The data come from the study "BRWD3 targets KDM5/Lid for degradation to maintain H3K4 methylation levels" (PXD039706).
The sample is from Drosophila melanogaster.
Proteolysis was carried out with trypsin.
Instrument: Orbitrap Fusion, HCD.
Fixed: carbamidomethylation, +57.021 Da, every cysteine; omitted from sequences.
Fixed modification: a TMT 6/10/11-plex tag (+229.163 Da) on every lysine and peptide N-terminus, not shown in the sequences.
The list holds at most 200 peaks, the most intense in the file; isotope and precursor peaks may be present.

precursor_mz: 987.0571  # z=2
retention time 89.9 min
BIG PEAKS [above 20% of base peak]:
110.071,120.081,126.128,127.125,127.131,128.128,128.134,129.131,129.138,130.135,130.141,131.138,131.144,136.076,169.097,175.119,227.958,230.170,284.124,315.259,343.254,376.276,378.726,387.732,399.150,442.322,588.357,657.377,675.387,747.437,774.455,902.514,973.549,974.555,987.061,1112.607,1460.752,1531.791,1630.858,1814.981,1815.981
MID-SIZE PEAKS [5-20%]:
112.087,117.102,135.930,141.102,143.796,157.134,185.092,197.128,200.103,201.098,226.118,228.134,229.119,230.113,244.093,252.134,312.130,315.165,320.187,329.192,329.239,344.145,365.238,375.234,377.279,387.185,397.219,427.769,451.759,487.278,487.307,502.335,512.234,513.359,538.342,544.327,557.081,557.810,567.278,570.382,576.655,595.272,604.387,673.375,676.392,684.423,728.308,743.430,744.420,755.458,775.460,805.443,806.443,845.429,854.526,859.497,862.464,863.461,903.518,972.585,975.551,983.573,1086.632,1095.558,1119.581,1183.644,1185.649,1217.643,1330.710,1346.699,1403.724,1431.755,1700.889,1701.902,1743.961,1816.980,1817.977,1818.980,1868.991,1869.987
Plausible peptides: {"LVAGGGAVEMAASQLLTR": 0.99}
Mods: only the fixed ones | Precursor error: +0.9 ppm | Share of listed intensity explained: 44% | Source protein: T-complex protein 1 subunit gamma (CCT3, P48605) | Position in protein: 409-426 | Species: Drosophila melanogaster | Precursor neutral mass: 1972.100 Da | Order taken from the database: A12-Q14, L15-T17
Annotated peaks:
y1 175.119
y4 502.335
y8 859.497
y10 1119.581
y13 1346.699
y14 1403.724
y15 1460.752
y16 1531.791
y17 1630.858
b1 343.254
b2 442.322
b3 513.359
b4 570.382
b6 684.423
b7 755.458
b8 854.526
b9 983.573
b11 1185.649
a1 315.259
parent(2+) 987.061
internal VAG 228.134
internal AAS 230.113
Imm-R-NH3 112.087
tag ion 230.170
reporter 126.128
reporter 127.125
reporter 127.131
reporter 128.128
reporter 128.134
reporter 129.131
reporter 129.138
reporter 130.135
reporter 130.141
reporter 131.138
reporter 131.144